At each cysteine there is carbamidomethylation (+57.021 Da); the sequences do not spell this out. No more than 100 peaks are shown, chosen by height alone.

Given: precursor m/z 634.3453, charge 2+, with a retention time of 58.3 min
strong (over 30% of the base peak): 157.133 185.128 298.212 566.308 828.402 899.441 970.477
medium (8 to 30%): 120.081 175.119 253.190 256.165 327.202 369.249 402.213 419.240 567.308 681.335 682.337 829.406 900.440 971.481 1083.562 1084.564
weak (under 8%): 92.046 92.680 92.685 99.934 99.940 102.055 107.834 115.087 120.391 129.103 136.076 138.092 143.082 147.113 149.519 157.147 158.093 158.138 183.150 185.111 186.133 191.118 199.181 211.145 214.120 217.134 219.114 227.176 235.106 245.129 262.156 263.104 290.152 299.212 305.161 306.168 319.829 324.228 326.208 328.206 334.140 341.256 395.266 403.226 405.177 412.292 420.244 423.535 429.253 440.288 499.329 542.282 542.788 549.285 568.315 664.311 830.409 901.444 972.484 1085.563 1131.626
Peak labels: 115.087 -> internal AA-CO; 120.081 -> Imm-F; 143.082 -> internal AA; 157.133 -> a2+; 158.093 -> y1-NH3+; 158.138 -> a2+ iso1; 175.119 -> y1+; 185.128 -> b2+; 186.133 -> b2+ iso1; 191.118 -> internal AF-CO; 199.181 -> internal LL-CO; 217.134 -> internal FP-CO; 219.114 -> internal AF; 227.176 -> internal LL; 235.106 -> internal FD-CO; 245.129 -> internal FP; 256.165 -> internal LAA; 263.104 -> internal FD; 290.152 -> internal AAF; 298.212 -> b3+; 305.161 -> y2-NH3+; 334.140 -> internal AFD; 341.256 -> a4+; 369.249 -> b4+; 402.213 -> y3-NH3+; 405.177 -> internal AAFD; 412.292 -> a5+; 419.240 -> y3+; 420.244 -> y3+ iso1; 440.288 -> b5+; 542.282 -> y9++; 542.788 -> y9++ iso1; 549.285 -> y4-NH3+; 566.308 -> y4+; 567.308 -> y4+ iso1; 568.315 -> y4+ iso2; 664.311 -> y5-NH3+; 681.335 -> y5+; 682.337 -> y5+ iso1; 828.402 -> y6+; 829.406 -> y6+ iso1; 830.409 -> y6+ iso2; 899.441 -> y7+; 900.440 -> y7+ iso1; 901.444 -> y7+ iso2; 970.477 -> y8+; 971.481 -> y8+ iso1; 972.484 -> y8+ iso2; 1083.562 -> y9+; 1084.564 -> y9+ iso1; 1085.563 -> y9+ iso2
Hits:
  ALLAAFDFPFR (very strong)
Modifications: none
Elemental formula: C63H90N14O14
Monoisotopic mass: 1266.6761 Da
Mass error: -0.0 ppm
Matched intensity: 91%
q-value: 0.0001
Observed mass: 1266.676 Da

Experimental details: Experimental condition: method: data-dependent acquisition. The peptides result from digestion with trypsin. Fragmentation used: HCD.